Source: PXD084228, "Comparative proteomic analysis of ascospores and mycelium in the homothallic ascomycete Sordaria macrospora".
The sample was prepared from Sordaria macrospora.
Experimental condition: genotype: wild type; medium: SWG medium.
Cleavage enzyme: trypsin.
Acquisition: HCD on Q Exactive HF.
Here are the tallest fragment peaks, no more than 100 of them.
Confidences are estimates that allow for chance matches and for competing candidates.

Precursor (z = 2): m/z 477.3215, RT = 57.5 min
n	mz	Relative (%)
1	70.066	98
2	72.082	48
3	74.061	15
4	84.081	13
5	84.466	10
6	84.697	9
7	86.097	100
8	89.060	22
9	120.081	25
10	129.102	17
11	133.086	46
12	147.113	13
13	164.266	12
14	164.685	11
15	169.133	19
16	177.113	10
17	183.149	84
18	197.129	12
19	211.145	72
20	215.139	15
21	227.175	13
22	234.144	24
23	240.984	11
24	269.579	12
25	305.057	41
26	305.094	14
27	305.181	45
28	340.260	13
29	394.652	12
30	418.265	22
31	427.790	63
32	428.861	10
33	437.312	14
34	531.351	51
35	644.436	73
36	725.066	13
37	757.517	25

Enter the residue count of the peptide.
Peptide length = 9 residues.

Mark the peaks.
147.113 y1+ +K
234.144 y2+ +S
305.181 y3+ +A
418.265 y4+ +L
531.351 y5+ +L
644.436 y6+ +I
757.517 y7+ +L
427.790 y8++ +P
197.129 b2+ +VP
129.102 y1-H2O+
169.133 a2+
183.149 int(PL-CO)
211.145 int(PL)
227.175 int(LI)
340.260 int(LIL)
437.312 int(PLIL)
70.066 immonium P
72.082 immonium V
84.081 immonium K-NH3
86.097 immonium L/I

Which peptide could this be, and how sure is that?
VPLILLASK, probability 0.99

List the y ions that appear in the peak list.
y1, y2, y3, y4, y5, y6, y7 and y8.